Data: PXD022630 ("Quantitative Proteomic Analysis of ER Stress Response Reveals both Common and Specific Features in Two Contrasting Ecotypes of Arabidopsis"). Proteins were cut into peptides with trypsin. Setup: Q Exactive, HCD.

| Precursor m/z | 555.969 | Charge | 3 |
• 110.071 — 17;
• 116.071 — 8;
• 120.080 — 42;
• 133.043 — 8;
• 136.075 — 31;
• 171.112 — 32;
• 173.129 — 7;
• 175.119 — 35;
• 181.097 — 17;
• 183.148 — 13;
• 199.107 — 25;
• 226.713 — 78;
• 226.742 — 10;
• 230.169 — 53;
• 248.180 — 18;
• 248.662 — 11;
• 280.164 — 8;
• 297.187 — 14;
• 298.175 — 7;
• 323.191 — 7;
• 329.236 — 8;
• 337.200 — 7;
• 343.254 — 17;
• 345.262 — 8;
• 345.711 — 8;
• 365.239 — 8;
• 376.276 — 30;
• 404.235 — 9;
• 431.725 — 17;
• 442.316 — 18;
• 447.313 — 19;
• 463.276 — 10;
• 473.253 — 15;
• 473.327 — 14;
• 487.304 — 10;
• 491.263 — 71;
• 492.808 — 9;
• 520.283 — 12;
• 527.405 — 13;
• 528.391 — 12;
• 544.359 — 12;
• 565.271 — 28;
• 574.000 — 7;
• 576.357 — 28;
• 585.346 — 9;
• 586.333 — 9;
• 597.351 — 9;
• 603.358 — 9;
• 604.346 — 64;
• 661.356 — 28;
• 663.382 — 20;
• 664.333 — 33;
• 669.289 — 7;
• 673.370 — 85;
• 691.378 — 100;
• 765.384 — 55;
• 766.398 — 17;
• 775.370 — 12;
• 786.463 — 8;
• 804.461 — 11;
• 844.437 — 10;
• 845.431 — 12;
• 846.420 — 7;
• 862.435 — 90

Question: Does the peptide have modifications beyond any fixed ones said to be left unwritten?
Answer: Yes, report a TMT 6/10/11-plex tag on the N-terminus.

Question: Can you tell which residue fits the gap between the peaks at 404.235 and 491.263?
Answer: A residue mass of 87.032, that of serine (S), matches the observed gap of 87.028.

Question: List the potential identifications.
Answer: (+229.16)-SSSLSLPTVNFER
Certainty: 99%

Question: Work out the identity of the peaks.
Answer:
120.080,F immonium
171.112,PT-CO internal
175.119,y1
181.097,PT-H2O internal
199.107,PT internal
230.169,intact tag
280.164,SLP-H2O internal
298.175,SLP internal
404.235,b2
431.725,y7++
473.253,b3-H2O
491.263,b3
565.271,y4
576.357,a4
586.333,b4-H2O
604.346,b4
663.382,a5
664.333,y5
673.370,b5-H2O
691.378,b5
765.384,y6
766.398,y6 M+1
804.461,b6
862.435,y7